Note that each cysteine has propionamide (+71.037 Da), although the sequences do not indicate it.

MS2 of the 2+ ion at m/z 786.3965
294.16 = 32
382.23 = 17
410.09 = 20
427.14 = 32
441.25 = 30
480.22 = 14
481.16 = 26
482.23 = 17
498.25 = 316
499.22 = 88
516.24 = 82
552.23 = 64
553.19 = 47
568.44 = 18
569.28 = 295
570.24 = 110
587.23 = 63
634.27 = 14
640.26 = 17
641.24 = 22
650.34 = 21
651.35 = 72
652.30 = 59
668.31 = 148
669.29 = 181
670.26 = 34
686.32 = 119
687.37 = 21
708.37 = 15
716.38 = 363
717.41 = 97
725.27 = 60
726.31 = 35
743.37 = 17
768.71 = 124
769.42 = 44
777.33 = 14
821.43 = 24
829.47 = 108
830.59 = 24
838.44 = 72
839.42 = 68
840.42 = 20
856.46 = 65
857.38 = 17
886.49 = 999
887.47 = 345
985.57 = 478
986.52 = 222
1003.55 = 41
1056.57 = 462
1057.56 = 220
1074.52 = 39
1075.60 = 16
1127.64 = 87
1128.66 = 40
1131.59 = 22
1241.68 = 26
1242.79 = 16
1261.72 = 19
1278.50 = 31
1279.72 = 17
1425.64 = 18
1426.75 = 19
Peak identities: {"y2 +FK": 294.16, "y3 +F": 441.25, "y4 +G": 498.25, "y6 +FA": 716.38, "y7 +I": 829.47, "y8 +G": 886.49, "y9 +V": 985.57, "y10 +A": 1056.57, "y11 +A": 1127.64, "y12 +N": 1241.68, "b5": 516.24, "b6 +A": 587.23, "b7 +V": 686.32, "b8 +G": 743.37, "b9 +I": 856.46, "b10 +F": 1003.55, "b11 +A": 1074.52, "b12 +G": 1131.59, "b13 +F": 1278.50, "y4-NH3": 481.16, "y5-NH3": 552.23, "b4-H2O": 427.14, "b7-H2O": 668.31, "b7-NH3": 669.29, "b8-H2O": 725.27, "b9-H2O": 838.44, "y5 or b6-H2O": 569.28, "b7-NH3 isotope": 670.26, "b7 isotope": 687.37, "y6 isotope": 717.41, "y7 isotope": 830.59, "b9 isotope": 857.38, "y8 isotope": 887.47, "y9 isotope": 986.52, "y10 isotope": 1057.56, "b11 isotope": 1075.60, "y11 isotope": 1128.66, "y12 isotope": 1242.79}
ID: ESNNAAVGIFAGFFK
Conf.: confident
Close rivals: none close
Molecular formula: C73H106N18O21
Theoretical neutral mass: 1570.7780 Da
Share of listed intensity explained: 85%
Bond coverage: 11 of 14
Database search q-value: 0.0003
Order not shown by the fragments: E1-N3, F14-K15

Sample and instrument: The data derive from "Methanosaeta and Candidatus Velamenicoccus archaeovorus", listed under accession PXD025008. Sample conditions: run type: fraction series; organism: Methanosaeta and Candidatus Velamenicoccus archaeovorus (enrichment culture); material: cells; medium: methanogenic medium with limonene as carbon source; fraction: gel slice 10. The sample was digested using trypsin. The mass spectrometer used was LTQ Orbitrap Velos, with CID as the fragmentation method. Fragment masses are of low resolution, good to about 0.5 m/z.